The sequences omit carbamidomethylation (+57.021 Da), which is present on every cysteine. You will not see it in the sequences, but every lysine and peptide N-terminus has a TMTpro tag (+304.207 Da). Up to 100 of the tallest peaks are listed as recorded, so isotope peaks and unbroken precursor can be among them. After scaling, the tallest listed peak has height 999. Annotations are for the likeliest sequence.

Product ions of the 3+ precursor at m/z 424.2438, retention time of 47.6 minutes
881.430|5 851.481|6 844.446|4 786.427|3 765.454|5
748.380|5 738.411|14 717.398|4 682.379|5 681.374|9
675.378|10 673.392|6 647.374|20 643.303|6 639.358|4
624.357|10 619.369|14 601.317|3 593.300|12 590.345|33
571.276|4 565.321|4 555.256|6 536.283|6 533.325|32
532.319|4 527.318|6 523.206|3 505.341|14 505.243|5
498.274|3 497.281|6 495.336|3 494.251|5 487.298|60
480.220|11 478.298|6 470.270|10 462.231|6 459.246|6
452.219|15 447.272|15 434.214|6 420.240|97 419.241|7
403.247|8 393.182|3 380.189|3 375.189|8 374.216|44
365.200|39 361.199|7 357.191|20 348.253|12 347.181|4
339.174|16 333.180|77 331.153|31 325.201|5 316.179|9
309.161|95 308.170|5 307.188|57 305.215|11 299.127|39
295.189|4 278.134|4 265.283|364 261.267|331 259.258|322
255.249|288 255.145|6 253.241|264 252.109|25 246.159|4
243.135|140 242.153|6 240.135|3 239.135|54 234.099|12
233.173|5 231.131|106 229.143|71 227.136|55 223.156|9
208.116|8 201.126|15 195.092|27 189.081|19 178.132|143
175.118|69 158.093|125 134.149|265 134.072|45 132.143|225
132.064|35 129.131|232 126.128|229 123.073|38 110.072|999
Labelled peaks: 175.118 y1; 246.159 y2; 374.216 y3; 487.298 y4; 624.357 y5; 681.374 y6; 738.411 y7; 851.481 y8; 420.240 b1; 533.325 b2; 590.345 b3; 647.374 b4; 158.093 y1-NH3; 357.191 y3-NH3; 470.270 y4-NH3; 619.369 a4; 252.109 int GGH; 308.170 int GHI; 110.072 immonium H; 305.215 intact tag; 126.128 reporter ion; 129.131 reporter ion; 132.143 reporter ion; 134.149 reporter ion; 682.379 y6 iso1
Sequence: DLGGHIQAR
Probability: 99%
Mods: only the fixed ones
Molecular formula: C48[13C]7H92N16[15N]2O16
Error: -1.5 ppm
Explained intensity: 46%
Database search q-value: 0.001
Protein match: Small COPII coat GTPase SAR1B (SAR1B, Q9QVY3)
Residues: 75-83
Protein's organism: Cricetulus griseus
Specificity: one end was not made by the enzyme
Stretches of unproven order: none

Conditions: Sample: Cricetulus griseus. Enzymatic digestion was performed using trypsin. The instrument was timsTOF Pro.